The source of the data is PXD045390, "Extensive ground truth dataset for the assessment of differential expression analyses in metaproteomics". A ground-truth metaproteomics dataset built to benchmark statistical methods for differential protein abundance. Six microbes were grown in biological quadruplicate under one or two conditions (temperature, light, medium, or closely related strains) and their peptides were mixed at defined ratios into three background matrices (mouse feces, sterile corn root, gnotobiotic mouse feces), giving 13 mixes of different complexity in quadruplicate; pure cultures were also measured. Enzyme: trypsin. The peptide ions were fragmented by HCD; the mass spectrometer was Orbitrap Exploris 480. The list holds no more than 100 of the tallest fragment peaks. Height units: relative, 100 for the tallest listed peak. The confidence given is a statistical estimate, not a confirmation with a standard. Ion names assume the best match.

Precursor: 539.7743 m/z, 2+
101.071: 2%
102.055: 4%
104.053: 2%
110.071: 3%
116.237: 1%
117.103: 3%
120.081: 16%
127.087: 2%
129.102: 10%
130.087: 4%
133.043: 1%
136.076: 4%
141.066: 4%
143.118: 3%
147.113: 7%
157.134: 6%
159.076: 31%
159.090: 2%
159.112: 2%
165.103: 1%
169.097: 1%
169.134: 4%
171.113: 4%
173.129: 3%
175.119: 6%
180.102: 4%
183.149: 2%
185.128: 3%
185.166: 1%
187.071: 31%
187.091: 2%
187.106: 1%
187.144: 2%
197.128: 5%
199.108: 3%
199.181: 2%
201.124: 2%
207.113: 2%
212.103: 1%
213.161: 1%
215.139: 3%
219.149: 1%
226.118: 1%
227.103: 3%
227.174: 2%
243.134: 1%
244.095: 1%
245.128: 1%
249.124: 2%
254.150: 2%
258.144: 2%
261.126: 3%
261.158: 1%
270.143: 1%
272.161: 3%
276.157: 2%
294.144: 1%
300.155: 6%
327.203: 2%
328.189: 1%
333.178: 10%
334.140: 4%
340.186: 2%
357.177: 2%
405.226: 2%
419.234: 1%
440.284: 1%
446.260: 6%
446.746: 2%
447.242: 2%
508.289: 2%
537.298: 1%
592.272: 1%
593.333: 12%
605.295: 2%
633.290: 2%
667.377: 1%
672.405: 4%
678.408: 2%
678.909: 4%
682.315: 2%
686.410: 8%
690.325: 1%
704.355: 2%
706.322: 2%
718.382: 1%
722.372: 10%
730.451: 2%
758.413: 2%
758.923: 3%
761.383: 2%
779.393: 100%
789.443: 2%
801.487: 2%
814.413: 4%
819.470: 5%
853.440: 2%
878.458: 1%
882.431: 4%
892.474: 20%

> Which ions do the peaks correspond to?
779.39 y(7)+
159.08 a(2)+
187.07 b(2)+
892.47 y(8)+
120.08 imm(F)
593.33 y(5)+
333.18 y(3)+
129.10 y(1)-H2O+
722.37 y(6)+
147.11 y(1)+
300.16 b(3)+
157.13 internal AI-CO
446.26 y(4)+
171.11 internal IG
102.06 imm(E)
334.14 internal GEF
130.09 y(1)-NH3+
272.16 a(3)+
185.13 internal AI
143.12 internal IG-CO
704.36 y(6)-H2O+
761.38 y(7)-H2O+
633.29 b(6)+
605.30 a(6)+
258.14 y(2)-H2O+
276.16 y(2)+
446.75 y(8)++
357.18 b(4)+
261.16 internal FL

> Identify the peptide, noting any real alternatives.
1) DAIGEFLGEK (confidence 99%)

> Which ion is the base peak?
m/z 779.393 is assigned as y(7)+, that is, the last 7 residues (GEFLGEK), charge 1+.

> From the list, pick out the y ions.
y1, y2, y3, y4, y5, y6, y7 and y8.

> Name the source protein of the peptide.
Adenylosuccinate synthetase (purA, Q1MCS2, Rhizobium johnstonii), residues 286 to 295 (shared; other genes: 1).

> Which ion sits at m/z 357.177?
m/z 357.177, ion b(4)+, the first 4 residues (DAIG), charge 1+.